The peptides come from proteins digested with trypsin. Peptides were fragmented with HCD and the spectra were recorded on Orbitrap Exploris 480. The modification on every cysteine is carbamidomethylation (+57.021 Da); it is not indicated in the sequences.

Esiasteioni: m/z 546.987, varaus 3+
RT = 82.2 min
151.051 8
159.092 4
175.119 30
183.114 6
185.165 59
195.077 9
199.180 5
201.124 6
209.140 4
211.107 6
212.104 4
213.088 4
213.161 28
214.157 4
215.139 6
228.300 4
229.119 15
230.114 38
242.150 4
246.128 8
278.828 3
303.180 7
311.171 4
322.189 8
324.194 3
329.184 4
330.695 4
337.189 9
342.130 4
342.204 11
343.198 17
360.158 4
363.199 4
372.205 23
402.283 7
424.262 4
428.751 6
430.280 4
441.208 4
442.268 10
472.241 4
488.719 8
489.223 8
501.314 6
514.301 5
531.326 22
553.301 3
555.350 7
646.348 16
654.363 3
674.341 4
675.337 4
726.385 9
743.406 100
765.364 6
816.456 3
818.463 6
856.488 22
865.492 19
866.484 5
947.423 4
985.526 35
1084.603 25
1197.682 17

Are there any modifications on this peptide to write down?
Negative.

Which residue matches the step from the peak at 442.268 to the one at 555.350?
The residue matching the gap of 113.082 is leucine or isoleucine (L/I), residue mass 113.084.

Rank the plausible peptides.
1. IVTQLVEIPDEVKR	very strong

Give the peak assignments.
175.12 [y1] | 183.11 [int VT-H2O] | 185.17 [a2] | 201.12 [int VT] | 211.11 [int VE-H2O] | 212.10 [int TQ-H2O] | 213.09 [int PD] | 213.16 [b2] | 214.16 [int QL-CO] | 229.12 [int VE] | 230.11 [int TQ] | 242.15 [int QL] | 311.17 [int VTQ-H2O] | 324.19 [int LVE-H2O] | 329.18 [int VTQ] | 342.13 [int PDE] | 342.20 [int LVE] | 343.20 [int TQL] | 363.20 [y6-H2O^2+] | 372.21 [y6^2+] | 402.28 [y3] | 424.26 [b4-H2O] | 428.75 [y7^2+] | 442.27 [b4] | 472.24 [int DEVK] | 514.30 [y4-NH3] | 531.33 [y4] | 555.35 [b5] | 646.35 [y5] | 654.36 [y11-H2O^2+] | 726.39 [y6-NH3] | 743.41 [y6] | 856.49 [y7] | 985.53 [y8] | 1084.60 [y9] | 1197.68 [y10]

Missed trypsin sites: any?
1 missed: after K13.